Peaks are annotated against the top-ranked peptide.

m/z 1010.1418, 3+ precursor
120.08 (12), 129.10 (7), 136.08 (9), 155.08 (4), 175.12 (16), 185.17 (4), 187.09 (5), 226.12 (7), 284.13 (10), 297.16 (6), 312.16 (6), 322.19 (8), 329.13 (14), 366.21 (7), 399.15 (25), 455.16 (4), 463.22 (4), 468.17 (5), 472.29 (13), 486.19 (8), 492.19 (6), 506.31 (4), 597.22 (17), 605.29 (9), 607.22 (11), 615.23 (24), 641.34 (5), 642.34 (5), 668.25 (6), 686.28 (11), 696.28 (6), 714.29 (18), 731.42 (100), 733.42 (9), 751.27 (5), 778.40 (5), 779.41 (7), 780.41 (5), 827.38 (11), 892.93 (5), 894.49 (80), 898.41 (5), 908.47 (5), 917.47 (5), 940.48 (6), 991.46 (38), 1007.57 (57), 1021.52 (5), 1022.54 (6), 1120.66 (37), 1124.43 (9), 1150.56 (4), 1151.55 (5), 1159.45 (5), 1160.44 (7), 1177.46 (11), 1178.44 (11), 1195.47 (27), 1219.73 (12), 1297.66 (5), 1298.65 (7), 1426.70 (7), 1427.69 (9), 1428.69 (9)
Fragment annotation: y1 (175.12) | y2 (322.19) | y4 (506.31) | y6 (731.42) | y6(2+) (366.21) | y7 (894.49) | y8 (1007.57) | y9 (1120.66) | y10 (1219.73) | y16(2+) (917.47) | b2 (329.13) | b3 (492.19) | b4 (607.22) | b6 (751.27) | b10 (1124.43) | b11 (1195.47) | y16-18(2+) (908.47) | b11-18 (1177.46) | b11-17 (1178.44) | a1 (187.09) | internal PG (155.08) | internal PQ (226.12) | internal PGE (284.13) | internal QAP (297.16) | internal PGED (399.15) | internal PGEDS (486.19) | internal PGEDSE (615.23) | immonium F (120.08) | immonium Y (136.08)
Peptide call: (+27.99)-WNYDGSSTGQAPGEDSEVILYPQAIFR
Est. probability: 0.80

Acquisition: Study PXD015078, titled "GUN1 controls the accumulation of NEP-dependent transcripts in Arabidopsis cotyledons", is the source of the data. The specimen is from Arabidopsis thaliana. The sample: strain: Col-0; genotype: wild type; material: seedlings (cotyledons); treatment: none (no lincomycin); time: 6 days after sowing; extract: soluble protein fraction. The digesting enzyme was trypsin. Run on Q Exactive.